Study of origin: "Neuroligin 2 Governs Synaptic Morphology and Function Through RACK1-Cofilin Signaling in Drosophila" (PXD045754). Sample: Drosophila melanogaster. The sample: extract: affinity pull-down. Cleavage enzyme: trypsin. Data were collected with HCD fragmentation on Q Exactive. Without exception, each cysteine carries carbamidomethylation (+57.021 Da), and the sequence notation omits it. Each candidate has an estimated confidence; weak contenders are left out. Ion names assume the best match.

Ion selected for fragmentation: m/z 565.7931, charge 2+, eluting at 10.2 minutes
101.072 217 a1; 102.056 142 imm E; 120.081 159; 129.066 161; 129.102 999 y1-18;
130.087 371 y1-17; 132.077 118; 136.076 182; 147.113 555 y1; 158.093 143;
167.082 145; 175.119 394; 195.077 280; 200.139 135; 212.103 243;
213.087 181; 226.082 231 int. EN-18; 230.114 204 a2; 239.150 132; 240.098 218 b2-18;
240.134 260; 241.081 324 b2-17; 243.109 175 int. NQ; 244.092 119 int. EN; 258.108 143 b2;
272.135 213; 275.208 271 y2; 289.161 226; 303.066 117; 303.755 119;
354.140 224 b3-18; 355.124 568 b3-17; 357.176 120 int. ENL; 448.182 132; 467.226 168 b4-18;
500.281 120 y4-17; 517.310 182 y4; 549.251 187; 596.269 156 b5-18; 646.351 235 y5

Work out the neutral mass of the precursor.
A neutral mass of 1129.572 Da follows from (m/z − 1.00728) × 2.

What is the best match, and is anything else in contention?
1. QENLENQKK (high)

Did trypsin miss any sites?
Total missed: 1 (after K8).

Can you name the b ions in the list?
b2.

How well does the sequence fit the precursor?
Since the calculated m/z is 565.7937, the error works out to -1.0 ppm.